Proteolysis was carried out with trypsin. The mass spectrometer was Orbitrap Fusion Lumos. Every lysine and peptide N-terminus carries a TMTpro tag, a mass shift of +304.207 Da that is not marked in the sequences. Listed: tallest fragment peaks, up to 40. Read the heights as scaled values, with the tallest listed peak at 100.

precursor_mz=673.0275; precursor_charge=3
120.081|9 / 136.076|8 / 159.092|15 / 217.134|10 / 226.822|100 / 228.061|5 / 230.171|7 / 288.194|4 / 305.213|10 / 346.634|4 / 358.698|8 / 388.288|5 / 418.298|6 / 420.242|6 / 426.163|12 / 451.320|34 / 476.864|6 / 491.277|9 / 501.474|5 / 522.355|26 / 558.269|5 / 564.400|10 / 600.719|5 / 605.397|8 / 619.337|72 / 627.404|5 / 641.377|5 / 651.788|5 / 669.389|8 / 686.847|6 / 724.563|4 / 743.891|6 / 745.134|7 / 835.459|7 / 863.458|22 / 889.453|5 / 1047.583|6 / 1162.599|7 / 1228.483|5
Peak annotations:
451.320  y1
522.355  y2
669.389  y3
420.242  b1
491.277  b2
619.337  b3
863.458  b5
1047.583  b7
1162.599  b8
605.397  y3-64
835.459  a5
120.081  immonium F
159.092  immonium W
305.213  whole tag
Best match: DAQPFIADWM(+15.99)AK [0.99]
PTMs: oxidation on M10 | Elemental formula: C80[13C]14H143N17[15N]4O25S | Mass error: -1.4 ppm | Explained intensity: 49% | Bond coverage: 9 of 11 | Order taken from the database: P4-F5, I6-A7